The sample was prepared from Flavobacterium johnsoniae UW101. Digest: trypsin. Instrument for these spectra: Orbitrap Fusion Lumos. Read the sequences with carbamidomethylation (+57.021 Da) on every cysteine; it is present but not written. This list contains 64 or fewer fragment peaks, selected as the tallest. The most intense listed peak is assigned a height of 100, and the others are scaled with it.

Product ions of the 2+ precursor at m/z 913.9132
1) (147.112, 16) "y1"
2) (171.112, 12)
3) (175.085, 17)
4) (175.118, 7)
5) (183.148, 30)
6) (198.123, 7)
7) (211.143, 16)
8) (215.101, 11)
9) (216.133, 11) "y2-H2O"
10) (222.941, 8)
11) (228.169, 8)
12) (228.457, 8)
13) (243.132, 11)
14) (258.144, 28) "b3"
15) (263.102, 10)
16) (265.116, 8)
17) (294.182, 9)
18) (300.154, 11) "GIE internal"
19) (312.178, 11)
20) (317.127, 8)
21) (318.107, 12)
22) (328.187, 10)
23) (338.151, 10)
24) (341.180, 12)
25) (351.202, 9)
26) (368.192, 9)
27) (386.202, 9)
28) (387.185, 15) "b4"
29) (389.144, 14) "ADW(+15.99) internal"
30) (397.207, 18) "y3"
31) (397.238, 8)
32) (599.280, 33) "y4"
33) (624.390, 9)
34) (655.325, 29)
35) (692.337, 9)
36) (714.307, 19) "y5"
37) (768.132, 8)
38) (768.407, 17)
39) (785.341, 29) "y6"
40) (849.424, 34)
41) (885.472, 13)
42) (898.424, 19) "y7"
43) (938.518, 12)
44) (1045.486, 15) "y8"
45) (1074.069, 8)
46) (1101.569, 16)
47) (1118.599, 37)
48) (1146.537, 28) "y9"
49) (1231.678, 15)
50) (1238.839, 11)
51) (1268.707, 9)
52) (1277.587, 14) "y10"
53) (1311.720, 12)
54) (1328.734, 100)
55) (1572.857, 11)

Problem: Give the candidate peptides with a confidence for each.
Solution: SGIEYMTFLADW(+15.99)YSK [probable, 90%]

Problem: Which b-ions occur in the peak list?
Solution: b3 and b4.

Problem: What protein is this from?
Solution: Deoxyhypusine synthase (Fjoh_2810, A5FG35), residues 212 to 226.

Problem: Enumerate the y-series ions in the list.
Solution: y1, y3, y4, y5, y6, y7, y8, y9 and y10.